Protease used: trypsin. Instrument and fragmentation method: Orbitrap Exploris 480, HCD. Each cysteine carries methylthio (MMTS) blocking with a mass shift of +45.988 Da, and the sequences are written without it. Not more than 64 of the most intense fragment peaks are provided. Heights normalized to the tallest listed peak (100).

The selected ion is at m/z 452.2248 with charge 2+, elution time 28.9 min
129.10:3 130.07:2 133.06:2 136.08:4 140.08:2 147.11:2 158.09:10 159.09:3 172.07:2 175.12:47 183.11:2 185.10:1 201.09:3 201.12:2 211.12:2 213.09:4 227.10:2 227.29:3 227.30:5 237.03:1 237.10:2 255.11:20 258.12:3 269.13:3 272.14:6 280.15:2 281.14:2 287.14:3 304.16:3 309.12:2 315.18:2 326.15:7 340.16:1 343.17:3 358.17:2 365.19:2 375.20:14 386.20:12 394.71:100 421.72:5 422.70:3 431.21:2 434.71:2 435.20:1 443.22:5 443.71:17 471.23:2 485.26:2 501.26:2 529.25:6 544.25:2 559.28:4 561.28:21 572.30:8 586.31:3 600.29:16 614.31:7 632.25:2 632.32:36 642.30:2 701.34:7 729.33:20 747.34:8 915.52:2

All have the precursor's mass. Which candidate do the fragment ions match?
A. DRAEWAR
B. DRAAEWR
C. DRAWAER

C, that is, DRAWAER. Matches among the b and y ions: 8 for A, 8 for B and 12 for C.

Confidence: 99%
Ion assignments:
394.71 y6²⁺
175.12 y1
632.32 y5
561.28 y4
729.33 b6
255.11 b2-NH3
443.71 precursor-NH3²⁺
600.29 b5
375.20 y3
386.20 y6-NH3²⁺
158.09 y1-NH3
572.30 a5
326.15 b3-NH3
614.31 y5-H2O
701.34 a6
272.14 b2
529.25 b4
443.22 precursor-H2O²⁺
159.09 imm. W
304.16 y2
287.14 y2-NH3
343.17 b3
201.09 int(AE)
258.12 int(AW)
544.25 y4-NH3
358.17 y3-NH3
315.18 a3
281.14 y4²⁺
501.26 a4
485.26 int(RAWA)